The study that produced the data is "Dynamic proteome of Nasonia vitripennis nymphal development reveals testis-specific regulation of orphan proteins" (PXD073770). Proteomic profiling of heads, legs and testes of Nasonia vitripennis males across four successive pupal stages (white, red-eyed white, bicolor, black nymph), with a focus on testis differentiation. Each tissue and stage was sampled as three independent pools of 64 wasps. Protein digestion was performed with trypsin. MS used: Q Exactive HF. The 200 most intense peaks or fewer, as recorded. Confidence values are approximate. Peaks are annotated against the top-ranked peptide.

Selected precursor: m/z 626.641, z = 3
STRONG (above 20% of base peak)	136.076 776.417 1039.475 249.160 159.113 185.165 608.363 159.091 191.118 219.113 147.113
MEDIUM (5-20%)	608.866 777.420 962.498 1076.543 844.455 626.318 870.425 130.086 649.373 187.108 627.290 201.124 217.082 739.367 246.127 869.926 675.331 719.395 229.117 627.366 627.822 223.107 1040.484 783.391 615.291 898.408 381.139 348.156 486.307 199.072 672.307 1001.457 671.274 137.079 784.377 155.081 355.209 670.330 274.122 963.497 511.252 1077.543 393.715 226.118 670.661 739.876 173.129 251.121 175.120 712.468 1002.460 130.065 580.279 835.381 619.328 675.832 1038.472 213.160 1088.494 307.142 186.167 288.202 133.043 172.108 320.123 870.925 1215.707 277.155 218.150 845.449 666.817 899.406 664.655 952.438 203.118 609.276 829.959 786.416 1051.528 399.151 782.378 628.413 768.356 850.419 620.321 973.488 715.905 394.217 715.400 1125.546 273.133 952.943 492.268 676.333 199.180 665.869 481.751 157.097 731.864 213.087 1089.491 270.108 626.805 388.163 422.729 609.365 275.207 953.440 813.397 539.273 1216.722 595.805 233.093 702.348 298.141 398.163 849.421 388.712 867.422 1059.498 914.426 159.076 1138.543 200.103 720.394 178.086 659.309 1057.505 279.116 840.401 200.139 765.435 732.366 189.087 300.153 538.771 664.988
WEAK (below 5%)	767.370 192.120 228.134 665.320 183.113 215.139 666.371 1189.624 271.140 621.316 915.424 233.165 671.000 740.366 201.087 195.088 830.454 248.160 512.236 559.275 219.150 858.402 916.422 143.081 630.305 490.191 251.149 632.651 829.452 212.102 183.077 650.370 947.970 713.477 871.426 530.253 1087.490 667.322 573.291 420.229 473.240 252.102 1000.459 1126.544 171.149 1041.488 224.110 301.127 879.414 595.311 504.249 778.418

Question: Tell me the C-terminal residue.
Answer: K, that is, lysine.

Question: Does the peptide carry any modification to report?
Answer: Yes, specifically carbamidomethylation on C6.

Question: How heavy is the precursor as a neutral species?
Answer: 1876.901 Da, i.e. (m/z − 1.00728) × 3.

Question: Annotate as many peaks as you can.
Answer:
y8	776.417
imm W	159.091
y1	147.113
y8 13C	777.420
y9	962.498
y10	1076.543
y1-NH3	130.086
y2-NH3	201.124
y12 2+	675.331
y7	719.395
b8-H2O	898.408
y3	355.209
y9 13C	963.497
b5-H2O	511.252
y10 13C	1077.543
y12 2+ 13C	675.832
imm C(cam)	133.043
a2	172.108
y2	218.150
y12-NH3 2+	666.817
b8-H2O 13C	899.406
b4-NH3	399.151
y4	492.268
y12 2+ 13C2	676.333
y9 2+	481.751
b3-NH3	270.108
int(C[+57.0215]IN)	388.163
y10 2+ 13C	539.273
b4-H2O	398.163
y8 2+	388.712
b2	200.103
y7 13C	720.394
y2-H2O	200.139
y10 2+	538.771
int(GGL)	228.134
y11	1189.624
b5-NH3	512.236
b2-NH3	183.077
y12-NH3 2+ 13C	667.322
y9-NH3 2+	473.240
int(WGG)	301.127
y11 2+	595.311
y8 13C2	778.418

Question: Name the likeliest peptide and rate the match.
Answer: QASEIC[+57.0215]INWGGGLHHAK, 0.99

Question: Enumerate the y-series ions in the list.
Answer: y1, y2, y3, y4, y7, y8, y9, y10, y11 and y12.